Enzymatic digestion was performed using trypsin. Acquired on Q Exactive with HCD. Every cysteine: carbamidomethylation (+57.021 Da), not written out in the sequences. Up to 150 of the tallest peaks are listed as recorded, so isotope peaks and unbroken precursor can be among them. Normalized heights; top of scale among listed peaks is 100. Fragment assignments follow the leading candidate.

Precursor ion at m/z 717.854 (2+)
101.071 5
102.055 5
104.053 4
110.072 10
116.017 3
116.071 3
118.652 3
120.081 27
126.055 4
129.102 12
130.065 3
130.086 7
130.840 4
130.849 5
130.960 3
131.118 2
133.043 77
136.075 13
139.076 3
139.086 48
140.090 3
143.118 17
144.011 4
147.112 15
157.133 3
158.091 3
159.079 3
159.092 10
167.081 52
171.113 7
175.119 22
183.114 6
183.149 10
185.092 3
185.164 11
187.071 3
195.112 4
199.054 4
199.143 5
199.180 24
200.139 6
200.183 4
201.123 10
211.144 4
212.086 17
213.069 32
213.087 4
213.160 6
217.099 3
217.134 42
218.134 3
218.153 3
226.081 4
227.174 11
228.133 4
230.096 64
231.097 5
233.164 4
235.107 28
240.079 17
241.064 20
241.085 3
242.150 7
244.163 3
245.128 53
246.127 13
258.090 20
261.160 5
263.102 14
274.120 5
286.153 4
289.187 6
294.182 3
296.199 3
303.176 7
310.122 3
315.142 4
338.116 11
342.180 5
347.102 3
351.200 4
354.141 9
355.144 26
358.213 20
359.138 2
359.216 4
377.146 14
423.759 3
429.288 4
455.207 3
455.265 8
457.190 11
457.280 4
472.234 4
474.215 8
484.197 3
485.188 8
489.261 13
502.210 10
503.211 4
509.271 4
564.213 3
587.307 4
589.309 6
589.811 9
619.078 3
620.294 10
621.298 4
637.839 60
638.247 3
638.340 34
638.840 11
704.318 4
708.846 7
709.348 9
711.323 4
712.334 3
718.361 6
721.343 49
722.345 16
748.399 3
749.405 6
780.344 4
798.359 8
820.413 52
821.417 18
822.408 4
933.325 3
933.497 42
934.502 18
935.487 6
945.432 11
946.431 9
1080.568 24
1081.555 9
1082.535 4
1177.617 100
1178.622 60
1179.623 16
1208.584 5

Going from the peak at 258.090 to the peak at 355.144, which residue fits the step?
Spacing 97.054 -> proline (P), residue mass 97.053.

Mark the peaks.
101.071 Imm-Q | 104.053 Imm-M | 120.081 Imm-F | 133.043 a(1) | 158.091 y(1)-NH3 | 159.092 Imm-W | 175.119 y(1) | 183.114 int(VT-H2O) | 185.164 int(LV-CO) | 195.112 int(PP) | 201.123 int(VT) | 213.160 int(LV) | 217.134 int(PF-CO) | 230.096 a(2) | 231.097 a(2) isotope | 233.164 int(FL-CO) | 240.079 b(2)-H2O | 241.085 b(2)-H2O isotope | 245.128 int(PF) | 258.090 b(2) | 261.160 int(FL) | 286.153 y(2)-NH3 | 303.176 y(2) | 342.180 int(PPF) | 355.144 b(3) | 358.213 int(PFL) | 359.216 int(PFL) isotope | 455.265 int(PPFL) | 457.280 int(PFLV) | 472.234 y(3)-NH3 | 474.215 a(4) | 484.197 b(4)-H2O | 489.261 y(3) | 502.210 b(4) | 503.211 b(4) isotope | 589.309 y(9)(2+) | 589.811 y(9)(2+) isotope | 620.294 y(4) | 621.298 y(4) isotope | 637.839 y(10)(2+) | 638.340 y(10)(2+) isotope | 638.840 y(10)(2+) 2nd isotope | 704.318 y(5)-NH3 | 708.846 precursor-H2O(2+) | 709.348 precursor-NH3(2+) | 721.343 y(5) | 722.345 y(5) isotope | 820.413 y(6) | 821.417 y(6) isotope | 933.497 y(7) | 934.502 y(7) isotope | 1080.568 y(8) | 1177.617 y(9) | 1178.622 y(9) isotope | 1179.623 y(9) 2nd isotope

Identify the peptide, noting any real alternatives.
CPPFLVTMWQR
ID confidence: 99%

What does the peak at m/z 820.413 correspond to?
The peak at m/z 820.413 is assigned to y(6), which represents the last 6 residues (VTMWQR), charge 1+.